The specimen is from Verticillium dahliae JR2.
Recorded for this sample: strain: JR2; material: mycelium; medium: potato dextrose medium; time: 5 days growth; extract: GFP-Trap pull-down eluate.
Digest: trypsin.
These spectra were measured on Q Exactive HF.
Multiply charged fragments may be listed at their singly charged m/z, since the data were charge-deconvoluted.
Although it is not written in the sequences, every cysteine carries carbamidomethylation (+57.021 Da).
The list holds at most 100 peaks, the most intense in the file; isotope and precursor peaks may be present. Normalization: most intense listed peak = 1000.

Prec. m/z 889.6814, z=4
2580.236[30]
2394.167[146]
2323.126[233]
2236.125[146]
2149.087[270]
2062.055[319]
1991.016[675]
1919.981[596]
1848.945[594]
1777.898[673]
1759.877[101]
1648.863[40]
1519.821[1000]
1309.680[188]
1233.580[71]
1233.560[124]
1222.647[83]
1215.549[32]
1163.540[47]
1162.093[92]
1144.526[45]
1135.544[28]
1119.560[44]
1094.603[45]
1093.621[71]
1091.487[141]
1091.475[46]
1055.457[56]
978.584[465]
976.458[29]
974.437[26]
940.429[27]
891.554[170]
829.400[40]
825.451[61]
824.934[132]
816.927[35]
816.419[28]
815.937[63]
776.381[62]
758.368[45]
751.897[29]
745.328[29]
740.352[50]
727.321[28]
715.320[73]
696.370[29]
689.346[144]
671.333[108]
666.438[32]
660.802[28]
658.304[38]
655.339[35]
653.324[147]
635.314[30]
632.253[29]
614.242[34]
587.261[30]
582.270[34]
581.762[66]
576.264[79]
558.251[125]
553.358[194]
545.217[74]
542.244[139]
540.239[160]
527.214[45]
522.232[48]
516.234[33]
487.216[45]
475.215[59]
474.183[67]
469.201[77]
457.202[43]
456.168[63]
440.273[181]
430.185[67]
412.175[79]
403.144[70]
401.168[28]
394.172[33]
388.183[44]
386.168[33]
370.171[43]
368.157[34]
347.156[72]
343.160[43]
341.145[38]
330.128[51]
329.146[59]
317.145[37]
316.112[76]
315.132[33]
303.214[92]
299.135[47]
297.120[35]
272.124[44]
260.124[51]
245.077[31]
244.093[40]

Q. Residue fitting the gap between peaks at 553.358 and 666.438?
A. They sit 113.080 apart, and that matches leucine or isoleucine (L/I) (residue mass 113.084).

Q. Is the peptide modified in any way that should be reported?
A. No modification to report.

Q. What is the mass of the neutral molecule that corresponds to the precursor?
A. The calculation (m/z − 1.00728) × 4 returns 3554.696 Da.

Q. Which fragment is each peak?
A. 303.214 -> y2, 440.273 -> y3, 553.358 -> y4, 666.438 -> y5, 891.554 -> y7, 978.584 -> y8, 1093.621 -> y9, 1222.647 -> y10, 1309.680 -> y11, 655.339 -> y11^2, 1519.821 -> y13, 1648.863 -> y14, 824.934 -> y14^2, 1777.898 -> y15, 1848.945 -> y16, 1919.981 -> y17, 1991.016 -> y18, 2062.055 -> y19, 2149.087 -> y20, 2236.125 -> y21, 2323.126 -> y22, 1162.093 -> y22^2, 2394.167 -> y23, 2580.236 -> y25, 260.124 -> b3, 347.156 -> b4, 576.264 -> b7, 689.346 -> b8, 776.381 -> b9, 976.458 -> b11, 1091.487 -> b12, 1233.560 -> b14, 751.897 -> y13-17^2, 815.937 -> y14-18^2, 816.419 -> y14-17^2, 1759.877 -> y15-18, 329.146 -> b4-18, 487.216 -> b6-18, 558.251 -> b7-18, 671.333 -> b8-18, 758.368 -> b9-18, 829.400 -> b10-18, 1215.549 -> b14-18, 245.077 -> int. ED, 272.124 -> int. AAE, 316.112 -> int. AED, 317.145 -> int. ASTG, 330.128 -> int. AEE, 343.160 -> int. AAAE, 401.168 -> int. AAEE, 403.144 -> int. SAED, 542.244 -> int. PLSED, 816.927 -> y14-17^2 M+1

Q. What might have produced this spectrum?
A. STASTGALSAEDAASSSAAAAEEPLSEDSPQILHRK
Probability: 0.99

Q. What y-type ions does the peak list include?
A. y2, y3, y4, y5, y7, y8, y9, y10, y11, y13, y14, y15, y16, y17, y18, y19, y20, y21, y22, y23 and y25.